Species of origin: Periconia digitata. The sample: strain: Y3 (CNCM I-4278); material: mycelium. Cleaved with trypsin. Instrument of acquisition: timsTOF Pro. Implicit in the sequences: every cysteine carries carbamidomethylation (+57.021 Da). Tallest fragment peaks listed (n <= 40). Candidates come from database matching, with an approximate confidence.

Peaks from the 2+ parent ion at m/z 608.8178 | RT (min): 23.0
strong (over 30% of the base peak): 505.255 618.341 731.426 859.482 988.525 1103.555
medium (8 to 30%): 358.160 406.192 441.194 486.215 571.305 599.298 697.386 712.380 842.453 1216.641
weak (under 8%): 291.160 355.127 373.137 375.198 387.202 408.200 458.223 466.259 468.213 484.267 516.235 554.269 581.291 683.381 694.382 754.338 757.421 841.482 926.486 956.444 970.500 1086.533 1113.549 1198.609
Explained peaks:
291.160  y3
406.192  y4
505.255  y5
618.341  y6
731.426  y7
859.482  y8
988.525  y9
1103.555  y10
358.160  b3
486.215  b4
599.298  b5
712.380  b6
926.486  b8
841.482  y8-18
842.453  y8-17
970.500  y9-18
1086.533  y10-17
468.213  b4-18
581.291  b5-18
694.382  b6-18
458.223  a4
571.305  a5
1216.641  p
Leading candidate: LDEQIIVDSGK - very strong
Chemical formula: C52H89N13O20 | Error: -11.2 ppm | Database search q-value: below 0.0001 | Protein: Calcineurin-like phosphoesterase domain-containing protein (PDIGIT_LOCUS8964, A0A9W4UJ80) | Protein's organism: Periconia digitata | Measured neutral mass: 1215.621 Da | Stretches of unproven order: S9-K11